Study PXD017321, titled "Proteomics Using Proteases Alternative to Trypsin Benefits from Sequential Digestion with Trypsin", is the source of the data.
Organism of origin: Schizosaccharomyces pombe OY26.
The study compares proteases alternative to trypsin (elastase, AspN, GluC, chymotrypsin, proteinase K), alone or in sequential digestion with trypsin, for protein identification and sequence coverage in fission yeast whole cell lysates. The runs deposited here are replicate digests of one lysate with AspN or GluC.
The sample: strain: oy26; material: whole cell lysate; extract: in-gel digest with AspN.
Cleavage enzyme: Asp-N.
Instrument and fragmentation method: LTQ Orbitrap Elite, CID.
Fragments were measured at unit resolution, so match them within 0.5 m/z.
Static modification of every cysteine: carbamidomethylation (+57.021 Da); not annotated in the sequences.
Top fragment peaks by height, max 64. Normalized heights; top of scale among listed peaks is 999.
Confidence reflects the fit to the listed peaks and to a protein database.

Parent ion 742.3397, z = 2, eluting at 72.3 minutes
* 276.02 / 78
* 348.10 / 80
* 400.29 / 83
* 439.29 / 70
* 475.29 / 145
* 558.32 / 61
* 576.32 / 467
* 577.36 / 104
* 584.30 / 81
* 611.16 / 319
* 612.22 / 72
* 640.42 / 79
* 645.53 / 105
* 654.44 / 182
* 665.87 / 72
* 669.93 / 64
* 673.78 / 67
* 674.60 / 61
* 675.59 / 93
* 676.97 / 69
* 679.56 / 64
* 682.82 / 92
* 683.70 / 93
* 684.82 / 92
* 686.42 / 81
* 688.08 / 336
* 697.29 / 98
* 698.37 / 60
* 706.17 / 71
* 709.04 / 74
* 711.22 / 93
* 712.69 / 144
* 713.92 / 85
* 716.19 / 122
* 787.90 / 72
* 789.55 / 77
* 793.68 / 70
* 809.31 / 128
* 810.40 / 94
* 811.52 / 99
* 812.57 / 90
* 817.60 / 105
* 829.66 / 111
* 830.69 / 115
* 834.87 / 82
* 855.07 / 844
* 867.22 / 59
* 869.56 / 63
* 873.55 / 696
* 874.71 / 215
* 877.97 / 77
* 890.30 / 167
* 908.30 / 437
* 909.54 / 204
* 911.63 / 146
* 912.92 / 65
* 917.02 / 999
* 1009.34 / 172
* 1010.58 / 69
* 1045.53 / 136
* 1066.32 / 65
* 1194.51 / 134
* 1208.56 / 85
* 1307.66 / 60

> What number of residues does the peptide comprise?
Length: 14 residues.

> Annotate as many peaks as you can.
y5: 475.29
y6 +T: 576.32
y9 +PTV: 873.55
y11 +GD: 1045.53
y12 +Y: 1208.56
b2 +DC: 276.02
b3 +Y: 439.29
b5 +GD: 611.16
b7 +PT: 809.31
b8 +V: 908.30
b9 +T: 1009.34
b10 +G: 1066.32
b11 +K: 1194.51
b12 +I: 1307.66
b12^2+: 654.44
b13^2+ +G: 682.82
y4-H2O: 400.29
y6-H2O: 558.32
b8-H2O: 890.30
y6 isotope: 577.36
b5 isotope: 612.22
y9 isotope: 874.71

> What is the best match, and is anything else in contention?
DCYGDPTVTGKIGT [0.99]